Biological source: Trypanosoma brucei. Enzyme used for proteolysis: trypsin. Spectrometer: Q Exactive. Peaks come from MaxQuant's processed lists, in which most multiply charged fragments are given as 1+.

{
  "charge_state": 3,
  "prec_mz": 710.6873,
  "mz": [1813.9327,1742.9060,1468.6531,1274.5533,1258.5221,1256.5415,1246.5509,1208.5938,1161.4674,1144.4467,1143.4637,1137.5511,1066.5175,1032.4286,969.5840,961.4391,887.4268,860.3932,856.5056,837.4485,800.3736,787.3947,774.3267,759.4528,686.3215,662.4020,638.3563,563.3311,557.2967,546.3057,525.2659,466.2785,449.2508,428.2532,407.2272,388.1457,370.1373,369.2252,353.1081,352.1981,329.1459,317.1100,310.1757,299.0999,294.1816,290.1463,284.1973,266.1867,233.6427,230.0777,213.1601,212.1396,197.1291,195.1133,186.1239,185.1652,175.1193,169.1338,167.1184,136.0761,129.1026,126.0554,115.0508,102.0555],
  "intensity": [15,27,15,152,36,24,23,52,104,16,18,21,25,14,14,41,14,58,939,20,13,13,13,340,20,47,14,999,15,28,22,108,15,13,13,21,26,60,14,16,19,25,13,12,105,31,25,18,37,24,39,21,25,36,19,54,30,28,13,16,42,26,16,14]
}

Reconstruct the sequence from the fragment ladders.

The precursor ion at m/z 710.6873 carries charge 3+, so its neutral mass is 2129.040 Da.

The y ions, taken from the C-terminus, build up from water plus a proton (19.018):
y1 175.1193: +156.1015 = R
y3 369.2252: +194.1059 = a mass that would fit P + P
y4 466.2785: +97.0533 = P
y5 563.3311: +97.0526 = P
y6 662.4020: +99.0709 = V
y7 759.4528: +97.0508 = P
y8 856.5056: +97.0528 = P
y9 969.5840: +113.0784 = L/I
y ion 1742.9060: +773.3220 = a gap, not read here
y ion 1813.9327: +71.0267 = A
Beyond the last y ion, up to the whole peptide (MH+): 316.11 = a gap that fits C(+57.02) + R (order open)

b ladder as read from the N-terminus, with a proton (1.007) as the base:
b ion 115.0508: +114.0435 = a mass that would fit N, or G + G
b ion 230.0777: +115.0269 = D
b ion 317.1100: +87.0323 = S
b ion 388.1457: +71.0357 = A
b ion 1032.4286: +644.2829 = a gap, not read here
b ion 1161.4674: +129.0388 = E
b ion 1274.5533: +113.0859 = L/I
b ion 1468.6531: +194.0998 = a gap that fits G + H, or P + P (order open)

Putting the steps together: {114.0435}DSA{644.2829}ELPPVPP{194.1059}R. This is not a full sequence. L is written for L/I.

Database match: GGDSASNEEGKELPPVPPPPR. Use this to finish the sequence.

GG accounts for the 114.0435 gap (calc. 114.043).
SNEEGK accounts for the 644.2829 gap (calc. 644.277).
PP accounts for the 194.1059 gap (calc. 194.106).
Calculated mass 2129.039 Da; observed 2129.040 Da.

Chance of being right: 99%
Annotated peaks:
- y1, 175.1193
- y3, 369.2252
- y4, 466.2785
- y4 2+, 233.6427
- y5, 563.3311
- y6, 662.4020
- y7, 759.4528
- y8, 856.5056
- y9, 969.5840
- y16, 1742.9060
- y17, 1813.9327
- b2, 115.0508
- b3, 230.0777
- b4, 317.1100
- b5, 388.1457
- b11, 1032.4286
- b12, 1161.4674
- b13, 1274.5533
- b15, 1468.6531
- y3-NH3, 352.1981
- y4-NH3, 449.2508
- y5-NH3, 546.3057
- b4-H2O, 299.0999
- b5-H2O, 370.1373
- b12-H2O, 1143.4637
- b12-NH3, 1144.4467
- b13-H2O, 1256.5415
- a13, 1246.5509
- internal PP-CO, 167.1184
- internal PV-CO, 169.1338
- internal GK, 186.1239
- internal PP, 195.1133
- internal PV, 197.1291
- internal PPV, 294.1816
- internal GKEL, 428.2532
- immonium E, 102.0555